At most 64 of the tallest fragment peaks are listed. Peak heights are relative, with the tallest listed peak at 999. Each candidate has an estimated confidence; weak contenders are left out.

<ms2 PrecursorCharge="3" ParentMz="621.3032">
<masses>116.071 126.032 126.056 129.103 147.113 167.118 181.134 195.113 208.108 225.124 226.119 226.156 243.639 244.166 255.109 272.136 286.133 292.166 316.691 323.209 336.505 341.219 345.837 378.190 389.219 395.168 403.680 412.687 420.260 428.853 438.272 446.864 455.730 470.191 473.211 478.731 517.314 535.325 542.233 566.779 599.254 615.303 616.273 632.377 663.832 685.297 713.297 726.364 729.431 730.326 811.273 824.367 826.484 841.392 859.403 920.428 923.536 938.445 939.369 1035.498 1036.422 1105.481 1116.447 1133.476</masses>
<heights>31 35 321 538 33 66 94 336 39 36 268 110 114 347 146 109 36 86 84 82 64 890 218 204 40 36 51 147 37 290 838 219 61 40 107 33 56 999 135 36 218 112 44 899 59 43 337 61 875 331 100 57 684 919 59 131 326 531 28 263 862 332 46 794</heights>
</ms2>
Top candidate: DRSNS[+79.9663]GNKPPPPPPPPK
Est. probability: 90%
Competing matches: DRS[+79.9663]NSGNKPPPPPPPPK (confidence 5%)
PTMs: phosphorylation on S5
Formula: C78H125N24O27P
Theoretical neutral mass: 1860.8884 Da
Error: -0.3 ppm
Explained intensity: 80%
Cleavages seen: 12 of 16
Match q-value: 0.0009
From protein: Uncharacterized protein (A0A913YEF8)
Position in protein: 305-321
Taxon: Exaiptasia diaphana
Order not shown by the fragments: D1-R2, S3-N4, S5-N7
Explained peaks, taking the likeliest candidate:
* 147.113 = y1
* 244.166 = y2
* 341.219 = y3
* 438.272 = y4
* 535.325 = y5
* 632.377 = y6
* 316.691 = y6^2+
* 729.431 = y7
* 826.484 = y8
* 923.536 = y9
* 272.136 = b2
* 473.211 = b4
* 811.273 = b7
* 939.369 = b8
* 470.191 = b8^2+
* 1036.422 = b9
* 1133.476 = b10
* 129.103 = y1-H2O
* 226.156 = y2-H2O
* 323.209 = y3-H2O
* 420.260 = y4-H2O
* 255.109 = b2-NH3
* 542.233 = b5-H3PO4
* 599.254 = b6-H3PO4
* 713.297 = b7-H3PO4
* 841.392 = b8-H3PO4
* 938.445 = b9-H3PO4
* 1035.498 = b10-H3PO4
* 1116.447 = b10-NH3
* 566.779 = b11-H3PO4^2+
* 663.832 = b13-H3PO4^2+
* 1105.481 = a10
* 615.303 = prec-H2O^3+
* 167.118 = PP-CO internal
* 195.113 = PP internal
* 292.166 = PPP internal
* 389.219 = PPPP internal

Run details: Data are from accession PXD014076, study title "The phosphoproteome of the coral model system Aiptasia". Species of origin: Exaiptasia diaphana. Conditions of this sample: material: whole anemones; extract: TiO2 phosphopeptide enrichment after high pH fractionation. Digested with trypsin. These are deconvoluted peaks, so an ion of higher charge, the precursor included, can appear at its 1+ m/z.